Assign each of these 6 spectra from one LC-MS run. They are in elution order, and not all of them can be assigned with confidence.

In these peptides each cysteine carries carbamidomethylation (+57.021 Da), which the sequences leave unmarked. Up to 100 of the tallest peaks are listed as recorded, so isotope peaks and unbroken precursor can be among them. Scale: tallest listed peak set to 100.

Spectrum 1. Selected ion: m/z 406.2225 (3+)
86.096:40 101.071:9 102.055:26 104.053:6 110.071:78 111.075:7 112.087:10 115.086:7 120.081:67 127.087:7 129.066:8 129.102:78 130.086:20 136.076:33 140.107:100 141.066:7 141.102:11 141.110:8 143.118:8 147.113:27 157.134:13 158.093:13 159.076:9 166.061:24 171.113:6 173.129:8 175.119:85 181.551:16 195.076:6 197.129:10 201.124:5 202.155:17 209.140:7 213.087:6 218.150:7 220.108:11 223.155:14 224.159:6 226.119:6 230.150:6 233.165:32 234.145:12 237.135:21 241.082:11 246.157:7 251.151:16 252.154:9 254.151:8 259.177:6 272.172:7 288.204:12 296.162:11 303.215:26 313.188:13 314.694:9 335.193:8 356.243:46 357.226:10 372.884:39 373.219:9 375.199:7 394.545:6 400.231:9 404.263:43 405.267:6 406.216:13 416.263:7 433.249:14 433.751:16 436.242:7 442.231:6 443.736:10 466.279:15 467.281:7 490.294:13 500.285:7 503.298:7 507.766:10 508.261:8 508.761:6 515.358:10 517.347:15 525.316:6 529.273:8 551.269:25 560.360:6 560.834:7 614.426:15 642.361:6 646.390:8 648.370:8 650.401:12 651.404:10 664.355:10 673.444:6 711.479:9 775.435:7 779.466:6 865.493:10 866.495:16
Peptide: K(prop)QEEELTKR, more likely than not
Fragment assignments:
| m/z | ion |
|---|---|
| 175.119 | y1 |
| 404.263 | y3 |
| 86.096 | Imm-L/I |
| 102.055 | Imm-E |
| 303.215 | y2 |
| 517.347 | y4 |
| 158.093 | y1-17 |
| 313.188 | b2 |
| 157.134 | a1 |
| 296.162 | b2-17 |
| 443.736 | y7-18^2 |
| 507.766 | y8-18^2 |
| 112.087 | Imm-R-17 |
| 314.694 | y5-18^2 |
| 101.071 | Imm-Q |
| 646.390 | y5 |
| 775.435 | y6 |
| 259.177 | y4^2 |
| 442.231 | b3 |
| 405.267 | y3 iso1 |

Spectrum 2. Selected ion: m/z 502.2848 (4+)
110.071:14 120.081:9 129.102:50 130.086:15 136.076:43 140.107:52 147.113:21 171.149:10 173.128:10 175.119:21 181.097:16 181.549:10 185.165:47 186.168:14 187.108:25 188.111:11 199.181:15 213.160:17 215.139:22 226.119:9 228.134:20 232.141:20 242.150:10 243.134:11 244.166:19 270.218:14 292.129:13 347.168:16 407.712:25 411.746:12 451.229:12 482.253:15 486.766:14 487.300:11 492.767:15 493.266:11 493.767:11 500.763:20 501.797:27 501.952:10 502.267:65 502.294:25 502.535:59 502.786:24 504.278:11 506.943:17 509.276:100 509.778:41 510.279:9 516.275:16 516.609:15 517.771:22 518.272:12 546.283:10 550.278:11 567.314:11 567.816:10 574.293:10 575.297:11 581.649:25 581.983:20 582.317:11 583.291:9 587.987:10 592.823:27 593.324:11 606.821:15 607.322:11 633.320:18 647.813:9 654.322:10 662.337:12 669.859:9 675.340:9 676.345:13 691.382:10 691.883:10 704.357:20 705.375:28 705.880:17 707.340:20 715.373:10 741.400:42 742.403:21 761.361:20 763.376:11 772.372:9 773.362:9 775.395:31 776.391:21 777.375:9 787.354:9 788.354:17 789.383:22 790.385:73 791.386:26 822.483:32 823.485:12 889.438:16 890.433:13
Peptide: RAVSREDSVK(prop)PGAHLTVK, about even
Fragment assignments:
| m/z | ion |
|---|---|
| 129.102 | y1-18 |
| 822.483 | y8 |
| 705.375 | b13^2 |
| 592.823 | b10^2 |
| 407.712 | b7^2 |
| 147.113 | y1 |
| 705.880 | b13^2 iso1 |
| 516.275 | b14^3 |
| 516.609 | b14^3 iso1 |
| 130.086 | y1-17 |
| 110.071 | Imm-H |
| 411.746 | y8^2 |
| 451.229 | b8^2 |
| 823.485 | y8 iso1 |
| 593.324 | b10^2 iso1 |
| 669.859 | b12^2 |

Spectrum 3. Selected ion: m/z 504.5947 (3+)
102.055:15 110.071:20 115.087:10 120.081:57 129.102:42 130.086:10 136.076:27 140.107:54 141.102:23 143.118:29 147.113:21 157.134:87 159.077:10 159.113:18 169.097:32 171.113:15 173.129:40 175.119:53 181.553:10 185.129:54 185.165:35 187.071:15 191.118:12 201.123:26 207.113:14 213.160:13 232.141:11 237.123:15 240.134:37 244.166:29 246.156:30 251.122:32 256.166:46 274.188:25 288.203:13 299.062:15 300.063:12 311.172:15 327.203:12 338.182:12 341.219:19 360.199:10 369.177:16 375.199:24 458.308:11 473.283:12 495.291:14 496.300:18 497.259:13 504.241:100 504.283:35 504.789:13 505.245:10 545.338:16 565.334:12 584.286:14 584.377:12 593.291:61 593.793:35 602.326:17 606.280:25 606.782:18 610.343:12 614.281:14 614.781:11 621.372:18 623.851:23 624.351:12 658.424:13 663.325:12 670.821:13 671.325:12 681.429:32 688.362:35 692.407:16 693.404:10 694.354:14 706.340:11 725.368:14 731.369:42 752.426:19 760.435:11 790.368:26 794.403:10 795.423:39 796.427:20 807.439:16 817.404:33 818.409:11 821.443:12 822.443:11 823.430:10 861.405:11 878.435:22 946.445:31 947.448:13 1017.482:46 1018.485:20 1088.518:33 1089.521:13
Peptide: ALAAPAAEEK(prop)EEAR, highly likely
PTMs: propionylation on K10 | Calculated monoisotopic mass: 1510.7627 Da | Share of listed intensity explained: 33%
Fragment assignments:
| m/z | ion |
|---|---|
| 157.134 | a2 |
| 593.291 | y10^2 |
| 185.129 | b2 |
| 175.119 | y1 |
| 1017.482 | y8 |
| 256.166 | b3 |
| 240.134 | int(AAP) |
| 593.793 | y10^2 iso1 |
| 688.362 | y5 |
| 1088.518 | y9 |
| 817.404 | y6 |
| 946.445 | y7 |
| 246.156 | y2 |
| 375.199 | y3 |
| 1018.485 | y8 iso1 |
| 369.177 | int(PAAE) |
| 102.055 | Imm-E |
| 311.172 | int(AAPA) |
| 495.291 | b6 |
| 584.286 | y10-18^2 |
| 1089.521 | y9 iso1 |
| 947.448 | y7 iso1 |
| 327.203 | b4 |
| 818.409 | y6 iso1 |

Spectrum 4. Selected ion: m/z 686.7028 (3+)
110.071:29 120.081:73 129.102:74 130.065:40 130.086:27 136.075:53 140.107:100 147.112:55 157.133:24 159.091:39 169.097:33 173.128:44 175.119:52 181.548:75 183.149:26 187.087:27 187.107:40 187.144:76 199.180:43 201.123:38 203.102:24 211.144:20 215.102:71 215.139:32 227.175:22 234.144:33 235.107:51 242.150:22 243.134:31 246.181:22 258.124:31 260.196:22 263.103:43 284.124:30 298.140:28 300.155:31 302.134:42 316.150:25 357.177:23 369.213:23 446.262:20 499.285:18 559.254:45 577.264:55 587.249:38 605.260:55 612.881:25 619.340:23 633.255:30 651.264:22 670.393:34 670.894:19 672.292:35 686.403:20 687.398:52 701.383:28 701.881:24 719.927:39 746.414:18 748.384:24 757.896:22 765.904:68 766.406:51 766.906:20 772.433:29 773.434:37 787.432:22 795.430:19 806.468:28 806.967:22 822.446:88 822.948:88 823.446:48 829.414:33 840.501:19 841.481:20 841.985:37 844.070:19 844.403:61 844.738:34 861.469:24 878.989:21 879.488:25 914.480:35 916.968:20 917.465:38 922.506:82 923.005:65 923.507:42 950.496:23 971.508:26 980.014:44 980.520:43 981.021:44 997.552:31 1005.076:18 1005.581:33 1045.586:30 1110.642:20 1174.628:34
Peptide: VDSLLENLEK(prop)IEKEQSK, highly likely
PTMs: propionylation on K10 | Calculated monoisotopic mass: 2057.0892 Da | Share of listed intensity explained: 38%
Fragment assignments:
| m/z | ion |
|---|---|
| 822.446 | y13^2 |
| 822.948 | y13^2 iso1 |
| 922.506 | y15^2 |
| 129.102 | y1-18 |
| 215.102 | b2 |
| 765.904 | y12^2 |
| 923.005 | y15^2 iso1 |
| 147.112 | y1 |
| 766.406 | y12^2 iso1 |
| 823.446 | y13^2 iso2 |
| 980.014 | y16^2 |
| 981.021 | y16^2 iso2 |
| 980.520 | y16^2 iso1 |
| 923.507 | y15^2 iso2 |
| 302.134 | b3 |
| 187.107 | a2 |
| 1174.628 | y9 |
| 234.144 | y2 |
| 284.124 | b3-18 |
| 1045.586 | y8 |
| 701.383 | y11^2 |
| 298.140 | int(DSL-18) |
| 130.086 | y1-17 |
| 971.508 | y16-17^2 |
| 316.150 | int(DSL) |
| 879.488 | y14^2 iso1 |
| 861.469 | y7 |
| 748.384 | y6 |
| 701.881 | y11^2 iso1 |
| 357.177 | int(LEN) |
| 619.340 | y5 |
| 878.989 | y14^2 |
| 766.906 | y12^2 iso2 |

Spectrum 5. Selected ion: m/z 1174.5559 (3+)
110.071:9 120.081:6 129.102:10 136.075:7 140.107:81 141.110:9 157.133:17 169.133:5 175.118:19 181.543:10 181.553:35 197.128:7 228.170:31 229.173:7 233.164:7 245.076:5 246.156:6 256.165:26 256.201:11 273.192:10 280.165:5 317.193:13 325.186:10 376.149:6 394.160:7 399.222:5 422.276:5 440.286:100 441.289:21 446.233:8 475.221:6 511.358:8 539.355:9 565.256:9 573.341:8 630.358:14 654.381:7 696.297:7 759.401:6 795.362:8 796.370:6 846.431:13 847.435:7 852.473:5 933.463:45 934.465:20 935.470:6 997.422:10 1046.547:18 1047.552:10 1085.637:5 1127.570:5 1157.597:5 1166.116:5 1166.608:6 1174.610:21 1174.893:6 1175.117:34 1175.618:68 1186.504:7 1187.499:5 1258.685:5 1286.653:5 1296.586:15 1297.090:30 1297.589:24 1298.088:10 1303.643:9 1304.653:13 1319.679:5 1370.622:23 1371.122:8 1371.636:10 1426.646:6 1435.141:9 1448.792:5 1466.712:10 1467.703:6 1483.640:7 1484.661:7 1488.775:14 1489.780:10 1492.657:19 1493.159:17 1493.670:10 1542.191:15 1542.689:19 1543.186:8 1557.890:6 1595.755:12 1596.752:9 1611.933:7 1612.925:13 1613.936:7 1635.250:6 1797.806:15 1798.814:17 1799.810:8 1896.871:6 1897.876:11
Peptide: K(prop)AK(prop)VDEFPLCGHMVSDEYEQLSSEALEAAR, highly likely
PTMs: propionylation on K1 and propionylation on K3 | Calculated monoisotopic mass: 3520.6490 Da | Share of listed intensity explained: 51%
Fragment assignments:
| m/z | ion |
|---|---|
| 440.286 | b3 |
| 933.463 | y9 |
| 228.170 | a2 |
| 1297.090 | y23^2 iso1 |
| 256.165 | b2 |
| 1297.589 | y23^2 iso2 |
| 441.289 | b3 iso1 |
| 934.465 | y9 iso1 |
| 175.118 | y1 |
| 1046.547 | y10 |
| 1798.814 | y16 iso1 |
| 157.133 | a1 |
| 1797.806 | y16 |
| 1296.586 | y23^2 |
| 630.358 | y6 |
| 846.431 | y8 |
| 1304.653 | y12 iso1 |
| 317.193 | y3 |
| 1595.755 | y14 |
| 1897.876 | y17 iso1 |
| 1047.552 | y10 iso1 |
| 1466.712 | y13 |
| 1298.088 | y23^2 iso3 |
| 1303.643 | y12 |
| 110.071 | Imm-H |
| 539.355 | b4 |
| 565.256 | int(PLCGH) |
| 1596.752 | y14 iso1 |
| 1799.810 | y16 iso2 |
| 446.233 | y4 |
| 511.358 | a4 |
| 696.297 | int(PLCGHM) |
| 847.435 | y8 iso1 |
| 136.075 | Imm-Y |
| 654.381 | b5 |
| 229.173 | a2 iso1 |
| 1483.640 | y26-17^2 |
| 935.470 | y9 iso2 |
| 1896.871 | y17 |
| 120.081 | Imm-F |
| 246.156 | y2 |
| 759.401 | y7 |
| 1467.703 | y13 iso1 |
| 245.076 | int(DE) |
| 399.222 | int(K(prop)VD) |
| 422.276 | b3-18 |
| 280.165 | y5^2 |

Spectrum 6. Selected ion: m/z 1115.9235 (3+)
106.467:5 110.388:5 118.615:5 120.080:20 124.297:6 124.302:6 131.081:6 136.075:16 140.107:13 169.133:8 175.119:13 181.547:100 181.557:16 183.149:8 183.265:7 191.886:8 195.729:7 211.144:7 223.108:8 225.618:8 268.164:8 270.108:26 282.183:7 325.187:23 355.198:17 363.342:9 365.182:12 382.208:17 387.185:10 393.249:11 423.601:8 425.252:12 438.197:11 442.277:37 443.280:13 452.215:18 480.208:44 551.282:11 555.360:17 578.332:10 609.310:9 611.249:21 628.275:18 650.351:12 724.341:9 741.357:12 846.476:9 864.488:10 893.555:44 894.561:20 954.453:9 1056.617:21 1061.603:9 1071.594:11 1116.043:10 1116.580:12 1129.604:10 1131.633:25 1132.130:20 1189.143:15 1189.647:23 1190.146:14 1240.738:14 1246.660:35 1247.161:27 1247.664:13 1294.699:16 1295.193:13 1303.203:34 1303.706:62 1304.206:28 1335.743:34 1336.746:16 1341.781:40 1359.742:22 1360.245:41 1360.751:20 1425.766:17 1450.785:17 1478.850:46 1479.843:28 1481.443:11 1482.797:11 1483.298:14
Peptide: DGPLNMILDDGGDLTNLIHTK(prop)YPQLLPGIR, about even
Fragment assignments:
| m/z | ion |
|---|---|
| 1303.706 | y23^2 iso1 |
| 1478.850 | y12 |
| 893.555 | y8 |
| 480.208 | b5-17 |
| 1360.245 | y24^2 iso1 |
| 1341.781 | y11 |
| 442.277 | y4 |
| 1246.660 | y22^2 |
| 1303.203 | y23^2 |
| 1304.206 | y23^2 iso2 |
| 1479.843 | y12 iso1 |
| 1247.161 | y22^2 iso1 |
| 270.108 | b3 |
| 1131.633 | y20^2 |
| 325.187 | int(PLN) |
| 1189.647 | y21^2 iso1 |
| 1359.742 | y24^2 |
| 1056.617 | y9 |
| 611.249 | b6-17 |
| 1360.751 | y24^2 iso2 |
| 1132.130 | y20^2 iso1 |
| 894.561 | y8 iso1 |
| 628.275 | b6 |
| 382.208 | int(GPLN) |
| 555.360 | y5 |
| 136.075 | Imm-Y |
| 1189.143 | y21^2 |
| 1190.146 | y21^2 iso2 |
| 1240.738 | y10 |
| 443.280 | y4 iso1 |
| 175.119 | y1 |
| 1247.664 | y22^2 iso2 |
| 365.182 | b4-18 |
| 425.252 | y4-17 |
| 741.357 | b7 |
| 387.185 | int(GDLT) |
| 268.164 | int(GPL) |
| 183.149 | int(PL-28) |
| 211.144 | int(PL) |

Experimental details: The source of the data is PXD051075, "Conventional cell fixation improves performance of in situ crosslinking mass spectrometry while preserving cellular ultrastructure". The study's record names Escherichia coli and Homo sapiens. Sample conditions: strain: A549; material: cells; treatment: 4% formaldehyde fixation; dose: 1 mM labeling reagent; time: 30 min labeling; medium: Ham's F-12K with 10% FBS. Enzyme: trypsin. Mass spectrometer: Orbitrap Eclipse. Fragmentation method: HCD.